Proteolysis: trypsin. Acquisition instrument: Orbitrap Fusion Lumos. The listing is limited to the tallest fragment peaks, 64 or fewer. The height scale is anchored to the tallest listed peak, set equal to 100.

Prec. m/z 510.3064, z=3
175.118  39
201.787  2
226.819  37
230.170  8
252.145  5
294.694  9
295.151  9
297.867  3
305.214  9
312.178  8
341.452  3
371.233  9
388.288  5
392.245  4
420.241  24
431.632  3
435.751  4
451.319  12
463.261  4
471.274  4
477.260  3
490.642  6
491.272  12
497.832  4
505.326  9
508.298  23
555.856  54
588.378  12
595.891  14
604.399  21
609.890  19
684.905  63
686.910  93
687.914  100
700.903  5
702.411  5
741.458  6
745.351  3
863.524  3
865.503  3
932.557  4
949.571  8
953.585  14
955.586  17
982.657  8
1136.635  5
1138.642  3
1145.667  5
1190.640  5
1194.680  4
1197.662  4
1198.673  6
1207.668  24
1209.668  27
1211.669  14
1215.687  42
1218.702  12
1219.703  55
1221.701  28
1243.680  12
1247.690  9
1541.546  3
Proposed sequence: [+304.2071]-SLVHEAHK[+304.2071]
Probability correct: 0.90
PTMs: a TMTpro tag on the N-terminus and a TMTpro tag on K8 | Elemental formula: C56[13C]14H115N15[15N]4O18 | Error: -2.9 ppm | Intensity explained: 11% | Bond coverage: 7 of 7
Identified fragments:
* 604.399 = b3+
* 451.319 = y1+
* 588.378 = y2+
* 294.694 = y2++
* 305.214 = tag ion
* 371.233 = b4++
* 505.326 = b2+
* 741.458 = b4+
* 471.274 = b6++
* 463.261 = y5++
* 435.751 = b5++
* 392.245 = b1+